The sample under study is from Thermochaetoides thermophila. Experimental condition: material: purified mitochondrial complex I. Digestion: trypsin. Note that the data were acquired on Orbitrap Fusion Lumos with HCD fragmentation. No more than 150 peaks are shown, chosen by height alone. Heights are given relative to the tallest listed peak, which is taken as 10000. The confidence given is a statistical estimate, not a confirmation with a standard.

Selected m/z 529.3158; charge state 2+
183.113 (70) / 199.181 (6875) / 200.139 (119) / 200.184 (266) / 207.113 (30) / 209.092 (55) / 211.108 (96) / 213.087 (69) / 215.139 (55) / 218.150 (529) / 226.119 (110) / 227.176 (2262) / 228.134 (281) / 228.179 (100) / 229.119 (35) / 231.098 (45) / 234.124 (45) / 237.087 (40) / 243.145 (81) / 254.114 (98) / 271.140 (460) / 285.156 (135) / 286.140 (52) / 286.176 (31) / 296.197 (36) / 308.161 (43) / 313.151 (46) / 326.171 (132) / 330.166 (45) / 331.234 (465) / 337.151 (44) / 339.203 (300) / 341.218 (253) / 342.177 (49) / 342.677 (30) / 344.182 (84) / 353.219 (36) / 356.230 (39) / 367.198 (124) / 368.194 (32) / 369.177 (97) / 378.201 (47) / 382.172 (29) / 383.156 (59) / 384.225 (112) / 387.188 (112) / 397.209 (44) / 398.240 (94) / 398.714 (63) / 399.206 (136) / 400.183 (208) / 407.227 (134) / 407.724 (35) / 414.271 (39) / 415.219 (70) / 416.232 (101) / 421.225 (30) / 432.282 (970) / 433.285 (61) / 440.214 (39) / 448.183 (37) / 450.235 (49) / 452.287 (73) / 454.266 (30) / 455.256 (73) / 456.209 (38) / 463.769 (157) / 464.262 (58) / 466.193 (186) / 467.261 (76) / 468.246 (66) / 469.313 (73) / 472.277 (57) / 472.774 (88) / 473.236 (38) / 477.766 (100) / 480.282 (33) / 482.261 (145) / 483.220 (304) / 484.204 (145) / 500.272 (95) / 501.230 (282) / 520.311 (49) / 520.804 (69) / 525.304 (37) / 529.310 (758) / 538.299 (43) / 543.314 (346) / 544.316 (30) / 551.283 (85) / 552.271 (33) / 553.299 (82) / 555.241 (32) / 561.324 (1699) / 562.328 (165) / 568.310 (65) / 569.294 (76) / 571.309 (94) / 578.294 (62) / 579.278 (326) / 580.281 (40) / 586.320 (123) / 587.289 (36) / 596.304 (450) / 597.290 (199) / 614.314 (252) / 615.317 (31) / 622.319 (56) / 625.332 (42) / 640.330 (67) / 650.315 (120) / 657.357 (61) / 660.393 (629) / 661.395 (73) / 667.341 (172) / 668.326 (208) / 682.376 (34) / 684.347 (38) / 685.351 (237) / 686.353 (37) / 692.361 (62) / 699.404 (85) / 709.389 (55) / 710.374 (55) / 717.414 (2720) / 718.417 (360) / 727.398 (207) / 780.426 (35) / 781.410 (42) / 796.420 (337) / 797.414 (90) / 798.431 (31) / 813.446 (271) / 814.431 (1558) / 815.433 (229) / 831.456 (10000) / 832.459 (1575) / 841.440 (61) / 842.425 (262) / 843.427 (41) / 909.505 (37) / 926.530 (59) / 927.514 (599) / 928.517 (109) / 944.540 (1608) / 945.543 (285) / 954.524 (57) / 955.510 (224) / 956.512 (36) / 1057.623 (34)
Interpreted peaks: [(199.181, "a(2)"), (200.139, "y(2)-H2O"), (200.184, "a(2) isotope"), (211.108, "VE-H2O internal"), (213.087, "ET-H2O internal"), (215.139, "TL internal"), (218.150, "y(2)"), (227.176, "b(2)"), (228.134, "LN internal"), (228.179, "b(2) isotope"), (229.119, "VE internal"), (231.098, "ET internal"), (271.140, "NGV internal"), (285.156, "LNG internal"), (286.140, "GVE internal"), (286.176, "TLA internal"), (326.171, "ETL-H2O internal"), (330.166, "VET internal"), (331.234, "y(3)"), (341.218, "b(3)"), (344.182, "ETL internal"), (384.225, "LNGV internal"), (387.188, "GVET internal"), (398.240, "b(4)"), (400.183, "NGVE internal"), (407.227, "y(8)-H2O(2+)"), (407.724, "y(8)-NH3(2+)"), (414.271, "y(4)-H2O"), (415.219, "ETLA internal"), (416.232, "y(8)(2+)"), (432.282, "y(4)"), (433.285, "y(4) isotope"), (463.769, "y(9)-H2O(2+)"), (464.262, "y(9)-NH3(2+)"), (472.774, "y(9)(2+)"), (480.282, "b(5)-NH3"), (520.311, "precursor-H2O(2+)"), (520.804, "precursor-NH3(2+)"), (543.314, "y(5)-H2O"), (544.316, "y(5)-H2O isotope"), (561.324, "y(5)"), (562.328, "y(5) isotope"), (660.393, "y(6)"), (661.395, "y(6) isotope"), (699.404, "y(7)-H2O"), (709.389, "b(7)-H2O"), (710.374, "b(7)-NH3"), (717.414, "y(7)"), (718.417, "y(7) isotope"), (727.398, "b(7)"), (813.446, "y(8)-H2O"), (814.431, "y(8)-NH3"), (815.433, "y(8)-NH3 isotope"), (831.456, "y(8)"), (832.459, "y(8) isotope"), (926.530, "y(9)-H2O"), (927.514, "y(9)-NH3"), (928.517, "y(9)-NH3 isotope"), (944.540, "y(9)"), (945.543, "y(9) isotope"), (1057.623, "precursor")]
Interpretation: LLNGVETLAK (99%)
Precursor error: -0.8 ppm
Intensity explained: 81%
Bonds covered: 8 of 9
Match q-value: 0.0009
Protein: Mitochondrial heat shock protein 60-like protein (CTHT_0006080, G0RYB3)
Location: 42-51
Protein's organism: Chaetomium thermophilum
Peptide ends: one end was not made by the enzyme
Order taken from the database: A9-K10